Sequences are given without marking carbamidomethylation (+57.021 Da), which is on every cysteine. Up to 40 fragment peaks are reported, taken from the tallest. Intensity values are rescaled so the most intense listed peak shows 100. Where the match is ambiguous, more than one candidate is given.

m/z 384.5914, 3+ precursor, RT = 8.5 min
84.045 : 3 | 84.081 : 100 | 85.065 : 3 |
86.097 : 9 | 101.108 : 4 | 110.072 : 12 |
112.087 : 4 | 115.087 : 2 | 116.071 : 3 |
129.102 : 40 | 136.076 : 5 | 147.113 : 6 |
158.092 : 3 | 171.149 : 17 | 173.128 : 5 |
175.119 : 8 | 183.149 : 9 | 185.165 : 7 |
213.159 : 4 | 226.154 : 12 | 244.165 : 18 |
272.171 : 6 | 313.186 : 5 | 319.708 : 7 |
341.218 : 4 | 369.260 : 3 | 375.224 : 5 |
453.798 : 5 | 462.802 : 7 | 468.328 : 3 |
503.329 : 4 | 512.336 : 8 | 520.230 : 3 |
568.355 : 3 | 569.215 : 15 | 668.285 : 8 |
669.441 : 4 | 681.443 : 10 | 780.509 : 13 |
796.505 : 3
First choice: KVLVRPSKPK (very strong, 99%)
Modifications: none
Chemical formula: C53H98N16O12
Precursor error: -2.3 ppm
Intensity explained: 59%
Species: Homo sapiens
Neutral mass: 1150.752 Da
Termini: one end was not made by the enzyme
Order not fixed by the main ion series: L3-S7
Ion assignments:
mz,ion
84.081,Imm-K-17
86.097,Imm-L/I
101.108,a1
112.087,Imm-R-17
129.102,y1-18
147.113,y1
226.154,y2-18
244.165,y2
453.798,y8-18^2
462.802,y8^2
503.329,b9^2
512.336,y9^2
780.509,b7

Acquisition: The sample analysed here came from Homo sapiens. The study surveys proteins other than human chorionic gonadotrophin in commercial hCG pharmaceutical formulations. Several batches of urine-derived products and one recombinant product were digested and analysed by shotgun proteomics to identify contaminating urinary proteins. The proteins had been digested by trypsin. Instrument: Q Exactive (fragmentation by HCD).